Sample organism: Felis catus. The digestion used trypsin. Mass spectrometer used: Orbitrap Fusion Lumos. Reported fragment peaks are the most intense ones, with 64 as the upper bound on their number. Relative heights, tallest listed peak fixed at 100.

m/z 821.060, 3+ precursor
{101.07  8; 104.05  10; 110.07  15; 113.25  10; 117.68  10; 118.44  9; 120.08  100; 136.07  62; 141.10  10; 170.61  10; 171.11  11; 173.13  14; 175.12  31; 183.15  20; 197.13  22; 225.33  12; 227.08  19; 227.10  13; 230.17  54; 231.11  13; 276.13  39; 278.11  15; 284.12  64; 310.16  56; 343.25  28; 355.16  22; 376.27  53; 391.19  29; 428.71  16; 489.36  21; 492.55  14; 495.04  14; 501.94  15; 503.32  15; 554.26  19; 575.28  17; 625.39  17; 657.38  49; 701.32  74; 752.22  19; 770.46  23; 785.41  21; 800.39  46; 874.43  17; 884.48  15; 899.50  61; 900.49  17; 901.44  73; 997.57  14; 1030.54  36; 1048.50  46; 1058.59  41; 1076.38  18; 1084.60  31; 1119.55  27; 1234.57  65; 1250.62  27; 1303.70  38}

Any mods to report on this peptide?
The answer is no.

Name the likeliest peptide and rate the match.
AGFALDEGLANPADAFTVFYSER
Assignment confidence: 99%

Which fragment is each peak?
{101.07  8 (a2); 104.05  10 (n/a); 110.07  15 (n/a); 113.25  10 (n/a); 117.68  10 (n/a); 118.44  9 (n/a); 120.08  100 (imm F); 136.07  62 (imm Y); 141.10  10 (n/a); 170.61  10 (n/a); 171.11  11 (n/a); 173.13  14 (n/a); 175.12  31 (y1); 183.15  20 (n/a); 197.13  22 (n/a); 225.33  12 (n/a); 227.08  19 (n/a); 227.10  13 (n/a); 230.17  54 (n/a); 231.11  13 (n/a); 276.13  39 (b3); 278.11  15 (n/a); 284.12  64 (internal PAD); 310.16  56 (n/a); 343.25  28 (n/a); 355.16  22 (internal PADA); 376.27  53 (n/a); 391.19  29 (y3); 428.71  16 (n/a); 489.36  21 (n/a); 492.55  14 (n/a); 495.04  14 (n/a); 501.94  15 (n/a); 503.32  15 (n/a); 554.26  19 (y4); 575.28  17 (b6); 625.39  17 (n/a); 657.38  49 (n/a); 701.32  74 (y5); 752.22  19 (n/a); 770.46  23 (n/a); 785.41  21 (n/a); 800.39  46 (y6); 874.43  17 (b9); 884.48  15 (n/a); 899.50  61 (n/a); 900.49  17 (n/a); 901.44  73 (y7); 997.57  14 (n/a); 1030.54  36 (n/a); 1048.50  46 (y8); 1058.59  41 (n/a); 1076.38  18 (n/a); 1084.60  31 (n/a); 1119.55  27 (y9); 1234.57  65 (y10); 1250.62  27 (n/a); 1303.70  38 (n/a)}

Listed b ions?
b3, b6 and b9.

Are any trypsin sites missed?
No missed cleavages.